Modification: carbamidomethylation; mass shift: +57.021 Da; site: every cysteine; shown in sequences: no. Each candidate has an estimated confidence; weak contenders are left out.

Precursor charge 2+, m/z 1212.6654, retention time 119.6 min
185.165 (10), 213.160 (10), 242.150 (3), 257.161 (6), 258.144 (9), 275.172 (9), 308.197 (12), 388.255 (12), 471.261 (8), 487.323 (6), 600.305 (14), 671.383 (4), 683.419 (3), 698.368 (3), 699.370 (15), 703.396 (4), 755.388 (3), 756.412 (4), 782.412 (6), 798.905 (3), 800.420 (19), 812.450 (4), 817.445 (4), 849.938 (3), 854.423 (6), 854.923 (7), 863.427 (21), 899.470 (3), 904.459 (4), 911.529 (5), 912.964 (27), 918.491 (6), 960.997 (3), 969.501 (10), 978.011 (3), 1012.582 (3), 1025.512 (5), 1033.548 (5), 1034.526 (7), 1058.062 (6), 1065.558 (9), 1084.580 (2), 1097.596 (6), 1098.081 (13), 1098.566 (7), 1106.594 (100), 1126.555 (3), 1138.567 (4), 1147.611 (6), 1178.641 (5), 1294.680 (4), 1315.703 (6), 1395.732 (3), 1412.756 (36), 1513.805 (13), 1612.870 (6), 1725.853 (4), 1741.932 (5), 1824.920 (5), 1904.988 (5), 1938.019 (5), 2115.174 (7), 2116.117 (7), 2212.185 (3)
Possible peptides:
  VLPPLYEVTPHLFTNSEVIQK [99%]
Theoretical neutral mass: 2423.3100 Da
Precursor mass error: +2.6 ppm
Bond coverage: 16 of 20
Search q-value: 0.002
What each peak is:
185.165 10 a2
213.160 10 b2
242.150 3 int(IQ)
257.161 6 y2-18
258.144 9 y2-17
275.172 9 y2
308.197 12 int(LPP)
388.255 12 y3
471.261 8 int(PPLY)
487.323 6 y4
600.305 14 int(PPLYE)
671.383 4 b12-18^2+
683.419 3 b6
698.368 3 y12-17^2+
699.370 15 int(PPLYEV)
703.396 4 y6
755.388 3 ?
756.412 4 ?
782.412 6 ?
798.905 3 ?
800.420 19 y7-17
812.450 4 b7
817.445 4 y7
849.938 3 ?
854.423 6 ?
854.923 7 ?
863.427 21 ?
899.470 3 ?
904.459 4 ?
911.529 5 b8
912.964 27 ?
918.491 6 y8
960.997 3 b17-17^2+
969.501 10 b17^2+
978.011 3 ?
1012.582 3 b9
1025.512 5 ?
1033.548 5 ?
1034.526 7 ?
1058.062 6 y18^2+
1065.558 9 y9
1084.580 2 ?
1097.596 6 y19-18^2+
1098.081 13 y19-17^2+
1098.566 7 ?
1106.594 100 y19^2+
1126.555 3 ?
1138.567 4 ?
1147.611 6 ?
1178.641 5 y10
1294.680 4 ?
1315.703 6 y11
1395.732 3 y12-17
1412.756 36 y12
1513.805 13 y13
1612.870 6 y14
1725.853 4 ?
1741.932 5 y15
1824.920 5 ?
1904.988 5 y16
1938.019 5 b17
2115.174 7 ?
2116.117 7 ?
2212.185 3 y19

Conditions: The protein sample was treated with trypsin for digestion. Note that the instrument was Q Exactive HF.